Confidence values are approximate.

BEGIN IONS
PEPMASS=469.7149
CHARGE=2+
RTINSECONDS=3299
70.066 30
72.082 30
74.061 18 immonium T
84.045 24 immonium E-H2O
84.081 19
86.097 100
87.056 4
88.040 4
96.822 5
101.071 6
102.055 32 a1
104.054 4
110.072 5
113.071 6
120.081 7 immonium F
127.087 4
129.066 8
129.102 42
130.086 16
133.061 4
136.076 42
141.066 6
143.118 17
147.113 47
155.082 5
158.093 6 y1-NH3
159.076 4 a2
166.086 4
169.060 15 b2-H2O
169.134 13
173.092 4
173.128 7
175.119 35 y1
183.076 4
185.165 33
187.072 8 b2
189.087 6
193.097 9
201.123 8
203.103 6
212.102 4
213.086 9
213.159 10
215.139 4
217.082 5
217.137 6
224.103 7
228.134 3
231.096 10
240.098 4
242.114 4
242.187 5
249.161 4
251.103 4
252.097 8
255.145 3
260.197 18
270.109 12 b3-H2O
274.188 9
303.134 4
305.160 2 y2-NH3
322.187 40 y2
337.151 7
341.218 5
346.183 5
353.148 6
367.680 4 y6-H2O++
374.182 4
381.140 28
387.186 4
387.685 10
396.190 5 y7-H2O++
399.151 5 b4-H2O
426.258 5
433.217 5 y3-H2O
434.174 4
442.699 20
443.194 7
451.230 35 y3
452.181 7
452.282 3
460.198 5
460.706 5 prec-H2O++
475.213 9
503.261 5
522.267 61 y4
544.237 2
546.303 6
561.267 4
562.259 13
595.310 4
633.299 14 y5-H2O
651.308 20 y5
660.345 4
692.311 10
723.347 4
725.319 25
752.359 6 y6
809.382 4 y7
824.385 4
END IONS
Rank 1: EGTEAEFR (confident, 99%)
Mods: none | Theoretical neutral mass: 937.4141 Da | Precursor error: +1.2 ppm | Share of listed intensity explained: 31% | Bond coverage: 7 of 7 | Measured neutral mass: 937.415 Da

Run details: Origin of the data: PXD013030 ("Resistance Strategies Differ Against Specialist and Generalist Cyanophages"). Sample conditions: organism: Synechococcus; treatment: uninfected. enzyme=trypsin. The instrument was Q Exactive, and the fragmentation method was HCD.